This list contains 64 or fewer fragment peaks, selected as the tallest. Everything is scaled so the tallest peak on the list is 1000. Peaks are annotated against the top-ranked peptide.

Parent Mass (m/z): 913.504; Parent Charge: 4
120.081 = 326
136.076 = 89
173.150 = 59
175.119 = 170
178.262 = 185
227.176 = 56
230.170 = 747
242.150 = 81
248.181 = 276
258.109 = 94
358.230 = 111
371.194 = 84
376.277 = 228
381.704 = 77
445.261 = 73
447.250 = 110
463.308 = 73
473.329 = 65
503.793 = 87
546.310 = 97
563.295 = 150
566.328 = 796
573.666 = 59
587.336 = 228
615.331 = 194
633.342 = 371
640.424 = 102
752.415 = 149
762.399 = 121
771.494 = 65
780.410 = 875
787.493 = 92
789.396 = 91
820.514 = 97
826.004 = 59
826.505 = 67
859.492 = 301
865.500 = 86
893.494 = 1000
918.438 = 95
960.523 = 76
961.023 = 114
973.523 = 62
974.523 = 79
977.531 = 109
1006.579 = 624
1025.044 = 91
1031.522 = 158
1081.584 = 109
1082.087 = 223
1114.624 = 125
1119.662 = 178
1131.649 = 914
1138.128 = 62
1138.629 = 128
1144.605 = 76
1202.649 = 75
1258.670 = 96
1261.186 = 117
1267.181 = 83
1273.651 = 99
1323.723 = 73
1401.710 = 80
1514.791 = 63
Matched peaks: 175.119 = y1 | 563.295 = y5 | 1131.649 = y8 | 566.328 = y8^2 | 859.492 = y12^2 | 960.523 = y14^2 | 1025.044 = y15^2 | 1081.584 = y16^2 | 1138.128 = y17^2 | 1202.649 = y18^2 | 358.230 = b1 | 445.261 = b2 | 546.310 = b3 | 633.342 = b4 | 780.410 = b5 | 893.494 = b6 | 1006.579 = b7 | 1119.662 = b8 | 1114.624 = y8-17 | 615.331 = b4-18 | 762.399 = b5-18 | 752.415 = a5 | 865.500 = a6 | 227.176 = int(LL) | 242.150 = int(LQ) | 258.109 = int(QE) | 371.194 = int(LQE) | 587.336 = int(DGK[TMT6plex]G) | 120.081 = immonium F | 230.170 = intact tag | 961.023 = y14^2 M+1 | 1082.087 = y16^2 M+1 | 1138.629 = y17^2 M+1
Proposed peptide: [TMT6plex]-QSTSFLLLQEILESDGK[TMT6plex]GDPNK[TMT6plex]PSGFR
Posterior probability: 0.99
Alternative assignments: none in contention
Elemental formula: C154[13C]12H267N38[15N]3O50 | Monoisotopic mass: 3649.9924 Da | Explained intensity: 74% | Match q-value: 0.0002 | Precursor neutral mass: 3649.987 Da | Residues the ladder does not order: S14-D15, G16-D19, P20-K22, P23-F26

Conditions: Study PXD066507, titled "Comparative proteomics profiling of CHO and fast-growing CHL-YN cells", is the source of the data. The sample analysed here came from Cricetulus griseus. RIPA lysis, DTT/iodoacetamide, SP3 cleanup, on-bead trypsin digestion, TMT10plex labelling, pooling, basic reversed-phase fractionation into 24 fractions; nanoLC C18 90 min gradient, Orbitrap Fusion Lumos, data-dependent top-15 HCD MS2. Experimental condition: tmt channels: CHO-K1-IgG cells, CHL-YN-IgG cells, lung tissue (triplicates); fraction: 12. Protease: trypsin. The mass spectrometer used was Orbitrap Fusion Lumos, with HCD as the fragmentation method.